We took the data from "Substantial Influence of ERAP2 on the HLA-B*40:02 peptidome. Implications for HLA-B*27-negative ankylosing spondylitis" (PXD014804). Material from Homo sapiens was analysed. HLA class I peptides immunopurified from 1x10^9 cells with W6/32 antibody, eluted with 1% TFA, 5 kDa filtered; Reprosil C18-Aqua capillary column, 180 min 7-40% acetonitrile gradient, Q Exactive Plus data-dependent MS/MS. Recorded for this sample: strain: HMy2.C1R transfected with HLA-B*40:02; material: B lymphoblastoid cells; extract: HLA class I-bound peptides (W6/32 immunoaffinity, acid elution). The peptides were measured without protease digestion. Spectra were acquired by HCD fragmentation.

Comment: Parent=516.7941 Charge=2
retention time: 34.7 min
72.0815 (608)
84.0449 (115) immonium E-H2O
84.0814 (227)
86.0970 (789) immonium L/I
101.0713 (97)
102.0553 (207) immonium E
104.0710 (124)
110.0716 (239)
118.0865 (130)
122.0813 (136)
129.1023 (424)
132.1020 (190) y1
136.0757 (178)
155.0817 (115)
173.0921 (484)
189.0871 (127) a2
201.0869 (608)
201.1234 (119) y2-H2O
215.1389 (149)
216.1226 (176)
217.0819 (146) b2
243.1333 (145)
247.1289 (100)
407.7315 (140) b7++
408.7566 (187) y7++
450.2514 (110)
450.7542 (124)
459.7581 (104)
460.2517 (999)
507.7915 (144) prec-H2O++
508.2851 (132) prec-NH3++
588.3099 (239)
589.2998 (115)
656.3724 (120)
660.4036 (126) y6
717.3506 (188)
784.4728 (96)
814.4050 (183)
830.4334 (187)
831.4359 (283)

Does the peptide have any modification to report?
Nope.

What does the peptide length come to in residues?
Its length is 9 residues.

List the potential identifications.
SERALTRSL
Assignment confidence: 98%

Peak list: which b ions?
b2 and b7.

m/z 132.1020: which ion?
That peak, m/z 132.1020, is y1: the last residue (L), charge 1+.